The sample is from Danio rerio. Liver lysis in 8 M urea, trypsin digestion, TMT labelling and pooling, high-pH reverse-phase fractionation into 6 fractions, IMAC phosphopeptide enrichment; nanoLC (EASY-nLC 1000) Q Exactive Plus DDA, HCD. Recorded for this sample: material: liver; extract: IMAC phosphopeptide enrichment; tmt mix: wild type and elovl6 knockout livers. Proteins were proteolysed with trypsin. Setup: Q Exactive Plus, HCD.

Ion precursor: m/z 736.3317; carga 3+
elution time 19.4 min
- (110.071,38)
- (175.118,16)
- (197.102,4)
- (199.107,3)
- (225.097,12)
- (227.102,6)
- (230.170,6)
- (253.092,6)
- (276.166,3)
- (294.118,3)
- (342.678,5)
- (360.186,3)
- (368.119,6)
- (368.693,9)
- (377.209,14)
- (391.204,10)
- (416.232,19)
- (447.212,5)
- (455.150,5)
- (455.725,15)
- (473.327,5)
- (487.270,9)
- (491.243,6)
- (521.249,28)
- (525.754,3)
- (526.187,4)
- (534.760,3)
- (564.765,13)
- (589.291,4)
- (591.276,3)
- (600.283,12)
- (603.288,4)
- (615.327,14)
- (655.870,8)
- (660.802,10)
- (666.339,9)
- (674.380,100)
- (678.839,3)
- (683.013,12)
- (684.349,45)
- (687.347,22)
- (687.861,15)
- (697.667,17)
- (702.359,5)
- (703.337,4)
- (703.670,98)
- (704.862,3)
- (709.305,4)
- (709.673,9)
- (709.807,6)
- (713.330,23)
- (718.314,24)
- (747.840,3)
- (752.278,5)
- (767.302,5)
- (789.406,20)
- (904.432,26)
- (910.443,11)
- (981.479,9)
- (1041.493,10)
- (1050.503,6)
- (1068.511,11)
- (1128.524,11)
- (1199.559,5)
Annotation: 175.118 is y1, 276.166 is y2, 377.209 is y3, 674.380 is y6, 789.406 is y7, 904.432 is y8, 1041.493 is y9, 521.249 is y9 2+, 1128.524 is y10, 564.765 is y10 2+, 1199.559 is y11, 600.283 is y11 2+, 713.330 is y13 2+, 416.232 is b2, 487.270 is b3, 615.327 is b4, 767.302 is b12 2+, 360.186 is y3-NH3, 591.276 is y11-H2O 2+, 747.840 is y14-H3PO4 2+, 684.349 is b5-H3PO4, 910.443 is b7-H3PO4, 981.479 is b8-H3PO4, 1068.511 is b9-H3PO4, 603.288 is b10-H3PO4 2+, 660.802 is b11-H3PO4 2+, 718.314 is b12-H3PO4 2+, 703.670 is prec-H3PO4 3+, 197.102 is internal-SH-CO, 199.107 is internal-PE-CO, 225.097 is internal-SH, 227.102 is internal-PE, 253.092 is internal-HD, 368.119 is internal-HDD, 455.150 is internal-SHDD, 110.071 is imm(H), 230.170 is tag ion
Top candidate: [TMT6plex]-ADAQS[Phospho]PEASHDDPSITTR [99%]
Modifications: a TMT 6/10/11-plex tag on the N-terminus and phosphorylation on S5 | Chemical formula: C84[13C]4H141N25[15N]O38P | Precursor mass error: -0.4 ppm | Bond coverage: 13 of 17 | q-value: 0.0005 | Residues the ladder does not order: A1-D2, P6-E7, P13-I15